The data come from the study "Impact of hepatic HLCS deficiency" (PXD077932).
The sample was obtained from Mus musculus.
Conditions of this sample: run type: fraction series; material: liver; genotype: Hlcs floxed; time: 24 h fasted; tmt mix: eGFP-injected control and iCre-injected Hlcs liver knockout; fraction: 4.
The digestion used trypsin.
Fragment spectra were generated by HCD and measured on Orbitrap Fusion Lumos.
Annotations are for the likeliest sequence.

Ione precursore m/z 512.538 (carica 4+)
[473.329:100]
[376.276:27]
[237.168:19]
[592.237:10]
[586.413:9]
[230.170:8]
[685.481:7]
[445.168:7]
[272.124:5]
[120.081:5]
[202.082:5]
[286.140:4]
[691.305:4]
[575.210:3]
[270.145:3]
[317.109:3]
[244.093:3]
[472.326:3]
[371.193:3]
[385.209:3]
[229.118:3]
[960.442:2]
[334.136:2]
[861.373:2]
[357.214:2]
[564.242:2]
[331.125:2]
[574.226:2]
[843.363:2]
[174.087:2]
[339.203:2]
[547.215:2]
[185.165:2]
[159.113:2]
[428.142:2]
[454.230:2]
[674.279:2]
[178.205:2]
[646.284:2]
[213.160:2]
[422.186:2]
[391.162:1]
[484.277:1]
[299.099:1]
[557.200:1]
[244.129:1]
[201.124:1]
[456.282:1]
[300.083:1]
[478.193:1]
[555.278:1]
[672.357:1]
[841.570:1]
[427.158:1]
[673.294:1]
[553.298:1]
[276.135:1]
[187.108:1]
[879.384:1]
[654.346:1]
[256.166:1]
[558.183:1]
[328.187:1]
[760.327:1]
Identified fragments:
120.081,Imm-F
159.113,SV-CO internal
174.087,a2
185.165,VL-CO internal
187.108,SV internal
201.124,VT internal
202.082,b2
213.160,VL internal
229.118,LD internal
230.170,cleaved tag
237.168,y2(2+)
244.093,DQ internal
256.166,GVV internal
272.124,DGV internal
276.135,QF internal
286.140,LDG internal
299.099,b3-H2O
300.083,b3-NH3
317.109,b3
328.187,VLD internal
331.125,SDQ internal
371.193,DGVV internal
376.276,y1
385.209,VLDG internal
391.162,DQF internal
427.158,b4-H2O
428.142,b4-NH3
445.168,b4
473.329,y2
478.193,SDQF internal
564.242,a5
574.226,b5-H2O
575.210,b5-NH3
586.413,y3
592.237,b5
673.294,b6-H2O
674.279,b6-NH3
685.481,y4
691.305,b6
841.570,y6
861.373,b8-H2O
879.384,b8
960.442,b9-H2O
Leading candidate: NSDQFVTSVLDGVVLPK(+229.16) 99%
Chemical formula: C89[13C]4H152N21[15N]O29
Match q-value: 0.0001
From protein: Carboxylesterase 1F (Ces1f, Q91WU0)
Location: 313-329